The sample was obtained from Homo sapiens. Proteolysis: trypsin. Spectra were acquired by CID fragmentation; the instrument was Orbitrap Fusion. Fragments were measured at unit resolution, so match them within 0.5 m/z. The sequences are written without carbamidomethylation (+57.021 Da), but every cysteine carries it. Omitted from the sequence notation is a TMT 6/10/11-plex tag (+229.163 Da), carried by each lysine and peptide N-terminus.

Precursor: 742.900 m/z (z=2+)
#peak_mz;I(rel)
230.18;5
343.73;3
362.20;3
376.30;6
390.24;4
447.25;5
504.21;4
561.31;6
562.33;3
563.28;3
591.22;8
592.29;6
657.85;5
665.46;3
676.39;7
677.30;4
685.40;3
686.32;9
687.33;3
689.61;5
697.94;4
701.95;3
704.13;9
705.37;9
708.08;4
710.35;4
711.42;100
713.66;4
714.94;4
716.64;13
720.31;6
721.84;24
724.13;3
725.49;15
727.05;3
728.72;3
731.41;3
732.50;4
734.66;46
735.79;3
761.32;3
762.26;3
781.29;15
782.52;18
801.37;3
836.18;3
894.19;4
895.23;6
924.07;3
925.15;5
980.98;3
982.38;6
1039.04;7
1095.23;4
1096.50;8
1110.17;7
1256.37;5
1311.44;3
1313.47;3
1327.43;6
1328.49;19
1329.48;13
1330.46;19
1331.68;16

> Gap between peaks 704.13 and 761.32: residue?
Gap: 57.19 | Match: glycine (G) | Residue mass: 57.02

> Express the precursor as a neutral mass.
1483.785 Da, obtained as 2 × (m/z − 1.00728).

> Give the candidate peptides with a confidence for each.
CNSIGYNAK, confident, 99%

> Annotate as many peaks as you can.
parent-NH3^2 734.66, y5 781.29, b4-H2O 686.32, b4 704.13, b3 591.22, y3 561.31, y1 376.30, y2 447.25, b1 390.24, b2 504.21, b5 761.32, a1 362.20

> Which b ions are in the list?
b1, b2, b3, b4 and b5.

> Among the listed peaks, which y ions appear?
y1, y2, y3 and y5.

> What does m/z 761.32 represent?
You are looking at b5 at m/z 761.32, which corresponds to the first 5 residues (CNSIG), charge 1+.

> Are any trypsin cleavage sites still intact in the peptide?
None present.